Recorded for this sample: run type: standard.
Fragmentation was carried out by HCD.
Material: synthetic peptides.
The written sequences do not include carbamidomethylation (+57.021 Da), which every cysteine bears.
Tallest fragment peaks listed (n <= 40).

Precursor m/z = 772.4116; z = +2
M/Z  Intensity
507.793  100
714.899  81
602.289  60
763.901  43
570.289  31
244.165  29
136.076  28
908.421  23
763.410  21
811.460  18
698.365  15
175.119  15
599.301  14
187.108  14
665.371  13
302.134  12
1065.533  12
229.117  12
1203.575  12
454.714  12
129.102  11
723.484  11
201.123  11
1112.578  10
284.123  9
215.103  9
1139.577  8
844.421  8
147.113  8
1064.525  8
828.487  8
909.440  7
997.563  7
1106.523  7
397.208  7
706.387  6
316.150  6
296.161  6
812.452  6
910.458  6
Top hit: DVSLDSVLVNNGRR 0.90
Modified residues: none
Theoretical neutral mass: 1542.8114 Da
Intensity explained: 59%
Neutral mass: 1542.809 Da
Residues the ladder does not order: L4-D5, S6-V7, L8-R13
Assigned peaks:
507.793,y9^2
714.899,y13^2
763.901,parent-17^2
763.410,parent-18^2
811.460,y7-17
698.365,y6-17
175.119,y1
599.301,y5-17
187.108,a2
665.371,y12^2
302.134,b3
229.117,int(LD)
201.123,int(SL)
1112.578,y10-17
284.123,b3-18
215.103,b2
828.487,y7
397.208,b4-18
706.387,y13-17^2
316.150,int(SLD)